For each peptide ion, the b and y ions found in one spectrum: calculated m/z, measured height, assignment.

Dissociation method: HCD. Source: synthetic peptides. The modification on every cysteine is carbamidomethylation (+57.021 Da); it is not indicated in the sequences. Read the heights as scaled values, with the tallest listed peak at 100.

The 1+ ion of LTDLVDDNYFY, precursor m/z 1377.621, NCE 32
215.139 8 b2
329.150 7 y2
330.166 100 b3
443.250 28 b4
542.318 12 b5
657.345 5 b6
772.372 7 b7
886.415 4 b8
1049.479 7 b9

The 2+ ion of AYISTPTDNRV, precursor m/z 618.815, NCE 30
235.108 72 b2
348.192 19 b3
351.182 10 y6^2
388.230 14 y3
401.706 6 y7^2
435.224 5 b4
501.764 1 y9^2
503.257 2 y4
536.271 2 b5
604.305 2 y5
701.358 100 y6
802.405 25 y7
889.437 85 y8
1002.521 24 y9

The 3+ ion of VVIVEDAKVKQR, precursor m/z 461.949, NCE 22
199.144 14 b2
312.228 2 b3
365.240 2 y6^2
487.275 7 y8^2
536.809 21 y9^2
593.351 100 y10^2
642.885 11 y11^2

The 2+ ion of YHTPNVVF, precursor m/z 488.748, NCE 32
166.086 95 y1
265.155 24 y2
301.130 53 b2
307.140 12 b5^2
402.177 100 b3
613.273 88 b5
712.341 99 b6
811.410 10 b7

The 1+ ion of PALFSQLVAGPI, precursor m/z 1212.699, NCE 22
429.250 7 b4
644.340 16 b6
697.424 4 y7
757.424 45 b7
784.456 7 y8
856.493 95 b8
927.530 100 b9
931.525 10 y9
984.551 71 b10
1044.609 8 y10
1081.604 6 b11

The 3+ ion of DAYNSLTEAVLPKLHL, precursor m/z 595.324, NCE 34
132.102 4 y1
187.071 39 b2
269.161 25 y2
304.200 9 y5^2
350.135 13 b3
382.245 11 y3
445.795 8 y8^2
510.340 9 y4
560.840 37 y10^2
607.393 100 y5
617.382 19 y11^2
660.898 32 y12^2
717.919 32 y13^2
720.477 44 y6
799.451 20 y14^2
890.582 27 y8
1019.625 12 y9
1120.672 25 y10

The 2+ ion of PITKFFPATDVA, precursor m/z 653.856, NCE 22
189.123 9 y2
211.144 8 b2
304.150 2 y3
312.192 2 b3
405.198 3 y4
440.287 3 b4
451.760 1 b8^2
502.284 4 b9^2
559.798 100 b10^2
573.288 20 y6
587.355 4 b5
609.332 67 b11^2
720.356 2 y7
734.424 20 b6
831.476 1 b7
902.513 5 b8
1003.561 4 b9
1096.567 7 y10
1118.588 18 b10

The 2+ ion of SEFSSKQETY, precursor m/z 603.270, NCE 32
182.081 52 y1
217.082 100 b2
283.129 28 y2
364.150 12 b3
451.182 4 b4
495.232 2 y8^2
540.230 5 y4
666.309 2 b6
668.325 13 y5
755.357 22 y6
794.368 9 b7
842.389 32 y7
923.411 13 b8
989.457 23 y8
1024.458 3 b9

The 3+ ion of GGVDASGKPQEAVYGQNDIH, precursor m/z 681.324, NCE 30
115.050 3 b2
156.077 53 y1
214.119 27 b3
269.161 29 y2
329.146 25 b4
384.188 6 y3
400.183 16 b5
423.691 17 y7^2
487.215 11 b6
498.231 15 y4
513.746 18 b11^2
549.265 15 b12^2
626.289 8 y5
672.331 13 b8
683.311 82 y6
685.820 22 y12^2
749.868 6 y13^2
769.384 9 b9
778.379 26 y14^2
821.895 38 y15^2
846.374 100 y7
857.413 33 y16^2
897.442 7 b10
914.927 61 y17^2
945.442 26 y8
1016.480 10 y9
1026.485 4 b11
1097.522 26 b12
1145.522 9 y10
1196.591 16 b13
1370.634 25 y12

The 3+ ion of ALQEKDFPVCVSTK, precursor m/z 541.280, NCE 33
147.113 15 y1
185.128 37 b2
248.160 15 y2
297.649 5 y5^2
313.187 8 b3
335.193 44 y3
343.179 1 b6^2
395.710 47 y7^2
416.714 2 b7^2
434.261 23 y4
442.230 5 b4
465.240 5 b8^2
469.244 1 y8^2
570.325 3 b5
590.805 12 y10^2
594.292 100 y5
655.326 7 y11^2
685.352 24 b6
693.360 43 y6
719.356 9 y12^2
775.898 3 y13^2
790.413 67 y7
832.420 38 b7
937.481 14 y8
1028.541 2 b9
1052.508 13 y9
1180.603 5 y10

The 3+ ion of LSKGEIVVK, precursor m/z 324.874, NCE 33
147.113 100 y1
173.128 6 y3^2
201.123 4 b2
246.181 66 y2
258.145 2 b5^2
329.218 3 b3
345.250 30 y3
386.240 2 b4
386.750 4 y7^2
430.266 4 y8^2
458.334 12 y4
515.282 28 b5
587.376 5 y5
628.366 3 b6
644.398 66 y6
772.493 2 y7

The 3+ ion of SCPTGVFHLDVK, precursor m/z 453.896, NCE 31
147.113 39 y1
246.181 100 y2
248.070 77 b2
306.179 1 y5^2
361.208 12 y3
379.713 2 y6^2
429.248 1 y7^2
457.758 9 y8^2
474.292 14 y4
508.282 27 y9^2
556.809 71 y10^2
611.351 32 y5
758.420 45 y6
857.488 9 y7
914.509 69 y8
1015.557 59 y9

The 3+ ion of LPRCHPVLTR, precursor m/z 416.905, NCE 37
175.119 56 y1
276.167 16 y2
293.190 18 y5^2
332.671 4 b5^2
367.245 13 b3
381.197 3 b6^2
389.251 100 y3
430.732 3 b7^2
488.319 86 y4
519.785 2 y8^2
527.276 12 b4
568.311 32 y9^2
585.372 69 y5
664.335 41 b5
722.431 6 y6
882.461 6 y7